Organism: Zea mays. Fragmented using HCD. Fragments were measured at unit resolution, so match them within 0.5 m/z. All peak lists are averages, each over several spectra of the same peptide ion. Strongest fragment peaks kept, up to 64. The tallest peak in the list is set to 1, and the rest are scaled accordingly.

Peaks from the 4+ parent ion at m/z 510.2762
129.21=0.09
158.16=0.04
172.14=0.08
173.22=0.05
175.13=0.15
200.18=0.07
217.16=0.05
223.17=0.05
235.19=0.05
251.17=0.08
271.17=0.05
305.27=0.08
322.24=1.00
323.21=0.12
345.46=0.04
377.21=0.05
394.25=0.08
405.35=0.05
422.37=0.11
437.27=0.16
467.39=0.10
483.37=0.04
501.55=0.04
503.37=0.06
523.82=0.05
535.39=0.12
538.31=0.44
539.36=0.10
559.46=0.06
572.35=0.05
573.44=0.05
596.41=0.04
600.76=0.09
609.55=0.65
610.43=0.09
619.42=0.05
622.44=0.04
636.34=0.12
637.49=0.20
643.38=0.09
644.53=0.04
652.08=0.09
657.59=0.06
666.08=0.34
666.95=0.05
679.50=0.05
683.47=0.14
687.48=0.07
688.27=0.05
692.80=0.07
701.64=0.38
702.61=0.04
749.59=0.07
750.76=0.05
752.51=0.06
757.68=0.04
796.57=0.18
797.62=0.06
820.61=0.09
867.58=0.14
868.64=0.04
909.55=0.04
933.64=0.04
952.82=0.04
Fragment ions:
158.16: y1-NH3
172.14: b2
175.13: y1
322.24: y2
394.25: a4
422.37: b4
437.27: y3
503.37: b9²⁺
535.39: b5
538.31: y4
539.36: y4 13C
609.55: b11²⁺
619.42: y5-H2O
622.44: b6
637.49: y5
643.38: y11-H2O²⁺
666.08: b12²⁺
701.64: b13²⁺
752.51: y13²⁺
Top hit: GNLHLSLNRPDLAVTDFR - 99%
Mods: none
Elemental formula: C89H144N28O27
Theoretical neutral mass: 2037.0756 Da
Matched intensity: 58%
Stretches of unproven order: G1-N2, L3-H4, L7-R9, P10-D11